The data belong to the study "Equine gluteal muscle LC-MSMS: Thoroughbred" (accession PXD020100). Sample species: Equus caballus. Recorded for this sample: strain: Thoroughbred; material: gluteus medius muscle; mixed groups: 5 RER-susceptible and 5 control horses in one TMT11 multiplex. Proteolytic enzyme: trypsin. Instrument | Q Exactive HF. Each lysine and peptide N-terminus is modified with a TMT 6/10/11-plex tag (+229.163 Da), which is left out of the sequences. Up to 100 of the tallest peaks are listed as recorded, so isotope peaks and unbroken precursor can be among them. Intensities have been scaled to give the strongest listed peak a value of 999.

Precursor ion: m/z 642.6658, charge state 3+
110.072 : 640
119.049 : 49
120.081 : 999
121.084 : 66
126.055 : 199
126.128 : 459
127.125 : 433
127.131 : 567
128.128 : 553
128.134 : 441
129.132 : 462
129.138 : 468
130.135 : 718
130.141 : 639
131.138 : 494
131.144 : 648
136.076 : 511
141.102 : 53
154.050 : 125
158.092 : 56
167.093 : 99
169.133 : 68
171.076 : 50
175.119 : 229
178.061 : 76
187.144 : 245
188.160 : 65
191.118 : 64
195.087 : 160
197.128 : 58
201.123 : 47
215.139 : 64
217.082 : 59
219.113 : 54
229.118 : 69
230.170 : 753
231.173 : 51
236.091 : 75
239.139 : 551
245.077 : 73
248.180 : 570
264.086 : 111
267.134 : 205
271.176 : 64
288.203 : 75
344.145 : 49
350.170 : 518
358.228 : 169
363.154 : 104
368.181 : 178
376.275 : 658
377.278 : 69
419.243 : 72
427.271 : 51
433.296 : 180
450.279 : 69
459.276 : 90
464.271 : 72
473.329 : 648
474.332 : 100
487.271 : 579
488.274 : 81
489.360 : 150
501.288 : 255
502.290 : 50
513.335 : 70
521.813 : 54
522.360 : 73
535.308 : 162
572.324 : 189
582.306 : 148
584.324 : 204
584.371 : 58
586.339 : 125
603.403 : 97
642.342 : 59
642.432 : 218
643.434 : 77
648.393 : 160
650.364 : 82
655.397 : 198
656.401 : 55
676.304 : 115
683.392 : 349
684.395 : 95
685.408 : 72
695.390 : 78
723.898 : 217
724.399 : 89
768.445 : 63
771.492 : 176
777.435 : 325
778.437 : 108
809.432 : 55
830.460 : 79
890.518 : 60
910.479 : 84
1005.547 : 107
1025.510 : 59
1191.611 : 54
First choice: QEPVFADTNLYMLR (0.99)
PTMs: only the fixed ones
Intensity explained: 53%
Backbone bonds with an ion: 13 of 13
Residues whose order the peaks leave open: none
Matched peaks: 120.081 is immonium F, 230.170 is whole tag, 130.135 is reporter ion, 131.144 is reporter ion, 130.141 is reporter ion, 487.271 is b2, 127.131 is reporter ion, 128.128 is reporter ion, 136.076 is immonium Y, 131.138 is reporter ion, 129.138 is reporter ion, 129.132 is reporter ion, 126.128 is reporter ion, 128.134 is reporter ion, 127.125 is reporter ion, 683.392 is b4, 175.119 is y1, 584.324 is b3, 655.397 is a4, 358.228 is b1, 582.306 is y4, 684.395 is b4 M+1, 459.276 is a2, 910.479 is y7, 488.274 is b2 M+1, 830.460 is b5, 695.390 is y5, 288.203 is y2, 419.243 is y3, 121.084 is immonium F M+1, 271.176 is y2-NH3, 1025.510 is y8, 158.092 is y1-NH3, 656.401 is a4 M+1, 809.432 is y6, 231.173 is whole tag M+1